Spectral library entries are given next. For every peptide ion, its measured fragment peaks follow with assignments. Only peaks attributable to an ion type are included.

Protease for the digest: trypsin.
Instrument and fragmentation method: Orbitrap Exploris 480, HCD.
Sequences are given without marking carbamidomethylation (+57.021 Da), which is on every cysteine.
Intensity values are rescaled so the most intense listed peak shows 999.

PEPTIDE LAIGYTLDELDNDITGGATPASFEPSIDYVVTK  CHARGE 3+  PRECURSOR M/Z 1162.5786
1021.555|999 [y9]
1552.790|942 [y14]
1433.676|366 [b13]
532.238|278 [internal-PASFE]
776.902|227 [y14++]
1150.599|221 [y10]
287.135|220 [internal-TGGA]
1384.697|212 [y12]
248.160|194 [y2]
976.500|184 [b9]
1297.665|150 [y11]
169.098|147 [internal-PA]
347.229|131 [y3]
446.297|122 [y4]
256.131|107 [internal-PAS]
1455.734|107 [y13]
185.129|106 [b2]
1204.603|97 [b11]
216.097|94 [internal-TGG]
405.213|93 [internal-AIGY]
724.390|93 [y6]
1546.761|90 [b14]
238.120|90 [internal-PAS-H2O]
141.102|83 [internal-PA-CO]
609.360|76 [y5]
147.113|74 [y1]
911.452|62 [y18-NH3++]
Estimated confidence: very strong

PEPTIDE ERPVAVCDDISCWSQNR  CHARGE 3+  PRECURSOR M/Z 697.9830
937.392|999 [y7]
1042.461|893 [b9]
504.251|559 [y4]
690.331|530 [y5]
652.377|464 [b6]
850.361|429 [y6]
391.091|270 [internal-CDD]
553.308|267 [b5]
133.043|258 [imm C(cam)]
159.091|219 [imm W]
1155.543|150 [b10]
417.222|142 [y3]
289.161|124 [y2]
248.069|112 [internal-SC]
286.150|107 [b2]
482.270|91 [b4]
920.370|89 [y7-NH3]
175.119|88 [y1]
927.433|88 [b8]
1050.478|81 [y8]
634.367|79 [b6-H2O]
1280.531|75 [y10]
201.123|72 [internal-IS]
521.734|72 [b9++]
812.408|69 [b7]
1242.580|69 [b11]
276.064|66 [internal-CD]
1224.560|64 [b11-H2O]
1402.596|62 [b12]
624.380|58 [a6]
490.161|57 [internal-VCDD]
1165.502|56 [y9]
1024.451|53 [b9-H2O]
269.124|51 [b2-NH3]
487.224|46 [y4-NH3]
919.380|44 [y7-H2O]
425.683|41 [y6++]
673.302|41 [y5-NH3]
469.199|40 [y7++]
621.790|34 [b11++]
535.296|29 [b5-H2O]
337.156|28 [y5-NH3++]
231.062|28 [internal-DD]
833.338|28 [y6-NH3]
612.783|27 [b11-H2O++]
578.278|27 [b10++]
220.075|26 [internal-SC-CO]
Estimated confidence: very strong

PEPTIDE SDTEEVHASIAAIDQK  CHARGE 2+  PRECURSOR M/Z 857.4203
1053.569|999 [y10]
275.171|687 [y2]
1439.671|634 [b14]
916.509|536 [y9]
845.472|521 [y8]
258.144|504 [y2-NH3]
390.198|494 [y3]
798.325|471 [b7]
869.360|439 [b8]
1211.554|407 [b12]
562.196|374 [b5]
1140.517|338 [b11]
129.102|311 [y1-H2O]
1324.632|278 [b13]
147.113|271 [y1]
645.355|249 [y6]
661.271|227 [b6]
257.161|224 [y2-H2O]
756.392|211 [y14++]
956.393|211 [b9]
1051.466|194 [b10-H2O]
1152.640|192 [y11]
574.322|186 [y5]
503.283|186 [y4]
848.409|182 [precursor-H2O++]
1069.472|177 [b10]
544.185|167 [b5-H2O]
415.141|142 [b4-H2O]
527.284|134 [y10++]
433.152|129 [b4]
758.427|123 [y7]
643.247|109 [b6-H2O]
1281.662|100 [y12]
360.137|98 [internal-TEE]
110.071|90 [imm H]
130.086|85 [y1-NH3]
373.175|77 [y3-NH3]
576.820|76 [y11++]
101.071|73 [imm Q]
372.182|61 [y3-H2O]
286.100|57 [b3-H2O]
641.339|55 [y12++]
Estimated confidence: very strong